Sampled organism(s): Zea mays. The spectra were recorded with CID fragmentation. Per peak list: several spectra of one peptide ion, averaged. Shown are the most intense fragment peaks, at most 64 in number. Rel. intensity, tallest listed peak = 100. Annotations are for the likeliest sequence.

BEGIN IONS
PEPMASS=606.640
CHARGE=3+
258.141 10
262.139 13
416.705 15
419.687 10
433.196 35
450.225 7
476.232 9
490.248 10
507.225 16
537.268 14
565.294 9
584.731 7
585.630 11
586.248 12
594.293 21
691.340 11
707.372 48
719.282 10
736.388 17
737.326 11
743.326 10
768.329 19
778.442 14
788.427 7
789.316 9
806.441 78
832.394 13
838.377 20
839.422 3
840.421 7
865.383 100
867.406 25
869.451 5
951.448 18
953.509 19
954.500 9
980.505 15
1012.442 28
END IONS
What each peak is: 262.14 = y2 +DK | 490.25 = y4 +DL | 768.33 = y6 +YD | 865.38 = y7 +P | 433.20 = y7++ | 1012.44 = y8 +F | 594.29 = b6 | 707.37 = b7 +L | 806.44 = b8 +V | 953.51 = b9 +F | 788.43 = b8-H2O | 778.44 = a8 | 719.28 = int. PYDDLD | 954.50 = b9 M+1
Top hit: AASLHNLVFPYDDLDK
P(correct): 90%
PTMs: none; Formula: C83H124N20O26; Calculated monoisotopic mass: 1816.8996 Da; Intensity explained: 59%; Protein match: Ribonuclease III domain-containing protein RNC1, chloroplastic (RNC1, A6YSL1); Organism: Zea mays; Order not fixed by the main ion series: A1-N6, Y11-D12, D13-L14, D15-K16